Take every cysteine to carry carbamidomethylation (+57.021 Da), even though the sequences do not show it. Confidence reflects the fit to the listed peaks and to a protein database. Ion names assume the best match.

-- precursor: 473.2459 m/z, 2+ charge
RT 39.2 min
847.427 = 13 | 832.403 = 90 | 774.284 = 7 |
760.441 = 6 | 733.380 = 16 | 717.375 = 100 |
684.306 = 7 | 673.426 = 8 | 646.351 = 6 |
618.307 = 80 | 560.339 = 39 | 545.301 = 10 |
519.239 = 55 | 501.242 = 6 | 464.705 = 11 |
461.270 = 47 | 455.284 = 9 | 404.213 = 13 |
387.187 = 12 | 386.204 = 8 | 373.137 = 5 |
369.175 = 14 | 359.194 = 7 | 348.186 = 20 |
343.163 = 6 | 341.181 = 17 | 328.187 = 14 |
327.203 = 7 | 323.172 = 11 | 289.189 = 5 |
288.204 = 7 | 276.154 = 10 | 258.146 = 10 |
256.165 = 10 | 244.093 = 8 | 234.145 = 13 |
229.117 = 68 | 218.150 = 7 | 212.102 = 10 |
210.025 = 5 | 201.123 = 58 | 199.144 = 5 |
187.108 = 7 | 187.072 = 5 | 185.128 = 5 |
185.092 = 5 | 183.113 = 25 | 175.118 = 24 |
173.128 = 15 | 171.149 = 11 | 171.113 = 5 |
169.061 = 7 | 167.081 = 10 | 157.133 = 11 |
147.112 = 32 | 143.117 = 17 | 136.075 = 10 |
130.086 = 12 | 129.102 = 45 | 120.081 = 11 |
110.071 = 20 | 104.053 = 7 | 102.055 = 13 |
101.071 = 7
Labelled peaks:
mz,ion
147.112,y_1 +K
276.154,y_2 +E
404.213,y_3 +Q
519.239,y_4 +D
618.307,y_5 +V
717.375,y_6 +V
359.194,y_6^2+
832.403,y_7 +D
229.117,b_2 +LD
328.187,b_3 +V
129.102,y_1-H2O
130.086,y_1-NH3
258.146,y_2-H2O
386.204,y_3-H2O
387.187,y_3-NH3
201.123,a_2
171.149,internal VV-CO
199.144,internal VV
244.093,internal DQ
343.163,internal VDQ
373.137,internal DQE
101.071,immonium Q
102.055,immonium E
Proposed sequence: LDVVDQEK - 99%
Modified residues: none | Monoisotopic mass: 944.4815 Da | Error: -4.5 ppm | Bonds covered: 7 of 7 | Precursor neutral mass: 944.477 Da | Residues whose order the peaks leave open: none

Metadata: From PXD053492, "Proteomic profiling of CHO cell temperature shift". The sample under study is from Cricetulus griseus. enzyme=trypsin. Fragmentation: HCD; instrument: Orbitrap Eclipse.